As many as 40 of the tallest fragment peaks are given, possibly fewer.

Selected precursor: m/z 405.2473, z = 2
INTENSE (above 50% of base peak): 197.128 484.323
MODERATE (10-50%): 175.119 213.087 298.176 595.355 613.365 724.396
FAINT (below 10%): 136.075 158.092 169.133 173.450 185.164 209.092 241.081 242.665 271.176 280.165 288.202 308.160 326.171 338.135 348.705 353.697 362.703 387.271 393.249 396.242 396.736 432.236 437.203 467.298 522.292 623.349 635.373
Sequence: DPIPVLR
Confidence: very strong, 99%
Also possible: -
Chemical formula: C37H64N10O10
Theoretical neutral mass: 808.4807 Da
Precursor error: -0.8 ppm
Bond coverage: 5 of 6
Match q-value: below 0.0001
Protein's organism: [Clostridium] asparagiforme
Measured neutral mass: 808.480 Da
Identified fragments: 175.119: y1+, 288.202: y2+, 387.271: y3+, 484.323: y4+, 242.665: y4++, 213.087: b2+, 326.171: b3+, 522.292: b5+, 635.373: b6+, 158.092: y1-NH3+, 271.176: y2-NH3+, 467.298: y4-NH3+, 308.160: b3-H2O+, 298.176: a3+, 396.242: precursor-H2O++, 396.736: precursor-NH3++

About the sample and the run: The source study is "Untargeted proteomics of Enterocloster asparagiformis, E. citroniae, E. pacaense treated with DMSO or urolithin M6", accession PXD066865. Conditions of this sample: material: cell lysate; treatment: vehicle (DMSO); time: 4 h. The enzyme used for digestion was trypsin. The instrument used was Orbitrap Fusion.